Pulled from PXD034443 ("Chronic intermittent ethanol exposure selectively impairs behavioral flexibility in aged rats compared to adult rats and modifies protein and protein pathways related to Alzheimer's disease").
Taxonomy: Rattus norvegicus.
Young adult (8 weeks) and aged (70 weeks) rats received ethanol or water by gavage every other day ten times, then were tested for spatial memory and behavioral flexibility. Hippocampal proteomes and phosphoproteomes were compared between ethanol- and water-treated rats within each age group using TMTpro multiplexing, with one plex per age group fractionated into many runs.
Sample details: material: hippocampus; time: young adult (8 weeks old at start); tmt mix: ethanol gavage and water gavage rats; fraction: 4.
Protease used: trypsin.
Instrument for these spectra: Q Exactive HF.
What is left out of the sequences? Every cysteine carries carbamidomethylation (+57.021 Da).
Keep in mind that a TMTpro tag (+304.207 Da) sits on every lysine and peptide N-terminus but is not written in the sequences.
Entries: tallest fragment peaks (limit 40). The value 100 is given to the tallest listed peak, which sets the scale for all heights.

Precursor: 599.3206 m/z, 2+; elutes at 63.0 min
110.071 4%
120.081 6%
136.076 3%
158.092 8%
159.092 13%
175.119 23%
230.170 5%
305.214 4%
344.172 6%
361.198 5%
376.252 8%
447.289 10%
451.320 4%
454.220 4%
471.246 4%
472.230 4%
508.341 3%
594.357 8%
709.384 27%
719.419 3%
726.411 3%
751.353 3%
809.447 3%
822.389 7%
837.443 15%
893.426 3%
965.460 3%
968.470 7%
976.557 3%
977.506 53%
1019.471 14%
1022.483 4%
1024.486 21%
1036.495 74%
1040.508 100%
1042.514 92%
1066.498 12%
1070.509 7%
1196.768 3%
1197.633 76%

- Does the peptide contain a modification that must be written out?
  Nope.

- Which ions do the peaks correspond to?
    120.081 imm. F
  158.092 y1-NH3
  159.092 imm. W
  175.119 y1
  305.214 intact tag
  344.172 y2-NH3
  361.198 y2
  376.252 b1
  447.289 b2
  471.246 y3-H2O
  472.230 y3-NH3
  594.357 b3
  709.384 b4
  751.353 y5
  809.447 a5
  822.389 y6
  837.443 b5
  1197.633 parent

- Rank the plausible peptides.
  AAFDQWR
Reliability: near certain, 99%

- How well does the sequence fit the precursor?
  Against the calculated m/z of 599.3204, the error is +0.3 ppm.

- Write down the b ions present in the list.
  b1, b2, b3, b4 and b5.

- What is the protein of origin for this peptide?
  Dihydropyrimidinase-related protein 2 (Dpysl2, P47942), residues 118 to 124.